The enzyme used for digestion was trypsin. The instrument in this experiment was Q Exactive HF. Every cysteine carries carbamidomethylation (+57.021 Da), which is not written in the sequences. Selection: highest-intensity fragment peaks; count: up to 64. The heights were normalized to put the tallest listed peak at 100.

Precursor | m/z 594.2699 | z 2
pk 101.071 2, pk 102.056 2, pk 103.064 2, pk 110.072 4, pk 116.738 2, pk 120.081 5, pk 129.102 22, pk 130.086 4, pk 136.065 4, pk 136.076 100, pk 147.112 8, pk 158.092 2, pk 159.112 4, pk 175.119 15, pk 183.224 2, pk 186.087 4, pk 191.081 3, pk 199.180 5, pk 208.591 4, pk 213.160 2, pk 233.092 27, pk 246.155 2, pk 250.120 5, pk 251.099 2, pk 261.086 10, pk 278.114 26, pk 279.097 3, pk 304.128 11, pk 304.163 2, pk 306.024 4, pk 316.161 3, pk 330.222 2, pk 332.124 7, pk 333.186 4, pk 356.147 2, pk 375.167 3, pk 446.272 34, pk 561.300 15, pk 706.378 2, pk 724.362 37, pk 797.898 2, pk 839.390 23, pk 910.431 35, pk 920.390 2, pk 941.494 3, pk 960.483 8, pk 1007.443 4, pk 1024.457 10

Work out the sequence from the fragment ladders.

Since the precursor at m/z 594.2699 has charge 2+, its neutral mass is 1186.525 Da.

y series read C-terminus first; origin at water plus a proton (19.018):
y1 175.119: +156.101 = R
y2 246.155: +71.036 = A
y3 333.186: +87.031 = S
y4 446.272: +113.086 = L/I
y5 561.300: +115.028 = D
y6 724.362: +163.062 = Y
y7 839.390: +115.028 = D
y8 910.431: +71.041 = A
y9 1024.457: +114.026 = N
Remainder from the last y ion to MH+: 163.08 = Y

The matching sequence is YNADYDLSAR, which has a calculated mass of 1186.525 Da. Note that the steps do not separate L from I.

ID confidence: confident, 99%
Fragment matches:
mz,ion
136.076,imm Y
158.092,y1-NH3
175.119,y1
186.087,internal NA
246.155,y2
250.120,a2
261.086,b2-NH3
278.114,b2
279.097,internal DY
316.161,y3-NH3
332.124,b3-NH3
333.186,y3
446.272,y4
561.300,y5
724.362,y6
839.390,y7
910.431,y8
1007.443,y9-NH3
1024.457,y9